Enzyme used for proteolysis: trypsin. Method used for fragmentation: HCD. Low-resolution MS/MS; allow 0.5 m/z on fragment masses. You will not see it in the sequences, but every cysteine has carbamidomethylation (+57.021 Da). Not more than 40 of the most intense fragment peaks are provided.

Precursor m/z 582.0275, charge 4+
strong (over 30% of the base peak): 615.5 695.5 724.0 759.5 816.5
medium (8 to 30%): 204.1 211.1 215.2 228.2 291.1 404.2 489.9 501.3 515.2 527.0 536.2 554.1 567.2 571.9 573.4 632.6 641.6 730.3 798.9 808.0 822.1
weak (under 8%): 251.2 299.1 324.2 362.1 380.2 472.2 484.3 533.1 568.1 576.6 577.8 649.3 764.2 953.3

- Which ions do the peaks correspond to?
  y2 204.1 | y3 291.1 | y4 404.2 | y5 567.2 | y6 730.3 | y15^3+ 649.3 | b3 380.2 | b9^2+ 576.6 | b11^3+ 489.9 | b3-18 362.1 | a2 215.2 | b10^2+ or b14^3+ 641.6

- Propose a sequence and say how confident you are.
  ELHWHPNTHEWQYYISGK - high, 99%

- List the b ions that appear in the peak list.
  b3, b9 and b11.

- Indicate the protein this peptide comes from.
  Oxalate decarboxylase OxdC (oxdC, O34714), residues 271 to 288.